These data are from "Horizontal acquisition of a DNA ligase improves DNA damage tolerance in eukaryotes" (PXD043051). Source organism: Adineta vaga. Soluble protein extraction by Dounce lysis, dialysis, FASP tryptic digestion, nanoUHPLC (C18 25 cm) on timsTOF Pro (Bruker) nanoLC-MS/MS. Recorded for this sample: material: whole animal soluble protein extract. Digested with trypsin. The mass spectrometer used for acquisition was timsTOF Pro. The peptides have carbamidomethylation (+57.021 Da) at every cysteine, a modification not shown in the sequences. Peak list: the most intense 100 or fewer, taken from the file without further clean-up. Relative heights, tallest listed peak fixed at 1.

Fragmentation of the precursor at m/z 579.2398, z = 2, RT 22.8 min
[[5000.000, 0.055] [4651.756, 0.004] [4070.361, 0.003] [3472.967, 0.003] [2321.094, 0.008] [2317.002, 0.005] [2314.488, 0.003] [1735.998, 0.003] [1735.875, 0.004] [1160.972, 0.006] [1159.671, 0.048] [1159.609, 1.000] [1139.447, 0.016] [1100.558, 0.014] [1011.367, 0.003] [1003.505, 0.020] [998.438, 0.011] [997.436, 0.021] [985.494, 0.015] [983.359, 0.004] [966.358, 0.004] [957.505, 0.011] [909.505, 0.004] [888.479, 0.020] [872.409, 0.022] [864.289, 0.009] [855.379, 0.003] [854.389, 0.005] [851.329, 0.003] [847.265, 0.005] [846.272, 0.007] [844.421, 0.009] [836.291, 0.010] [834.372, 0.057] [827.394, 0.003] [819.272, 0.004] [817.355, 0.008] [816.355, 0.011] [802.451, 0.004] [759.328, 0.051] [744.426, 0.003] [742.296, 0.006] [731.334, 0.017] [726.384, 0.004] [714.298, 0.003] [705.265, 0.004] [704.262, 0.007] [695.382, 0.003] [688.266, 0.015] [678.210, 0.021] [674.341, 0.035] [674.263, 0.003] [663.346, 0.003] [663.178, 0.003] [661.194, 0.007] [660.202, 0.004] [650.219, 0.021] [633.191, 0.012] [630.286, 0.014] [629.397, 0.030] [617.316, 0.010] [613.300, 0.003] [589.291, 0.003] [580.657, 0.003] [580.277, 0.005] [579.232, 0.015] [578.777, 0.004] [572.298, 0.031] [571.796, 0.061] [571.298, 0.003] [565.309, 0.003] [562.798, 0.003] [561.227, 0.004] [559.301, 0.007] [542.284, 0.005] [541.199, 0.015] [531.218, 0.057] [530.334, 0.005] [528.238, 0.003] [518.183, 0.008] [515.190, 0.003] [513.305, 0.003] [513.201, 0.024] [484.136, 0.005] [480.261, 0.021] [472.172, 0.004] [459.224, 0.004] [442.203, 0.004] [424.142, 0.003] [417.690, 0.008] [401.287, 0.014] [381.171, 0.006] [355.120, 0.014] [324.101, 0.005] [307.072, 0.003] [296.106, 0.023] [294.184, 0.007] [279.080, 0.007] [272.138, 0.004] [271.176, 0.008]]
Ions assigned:
| m/z | ion |
|---|---|
| 294.184 | y2 +FK |
| 480.261 | y3 +W |
| 617.316 | y4 +H |
| 674.341 | y5 +G |
| 834.372 | y6 +C |
| 417.690 | y6 2+ |
| 997.436 | y7 +Y |
| 324.101 | b2 +CY |
| 484.136 | b3 +C |
| 678.210 | b5 +GH |
| 864.289 | b6 +W |
| 1011.367 | b7 +F |
| 660.202 | b5-H2O |
| 846.272 | b6-H2O |
| 296.106 | a2 |
| 650.219 | a5 |
| 836.291 | a6 |
| 983.359 | a7 |
| 998.438 | y7 M+1 |
Match: CYCGHWFK (90%)
PTMs: only the fixed ones | Molecular formula: C53H68N14O12S2 | Matched intensity: 13% | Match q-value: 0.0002 | Precursor neutral mass: 1156.465 Da | Residues whose order the peaks leave open: none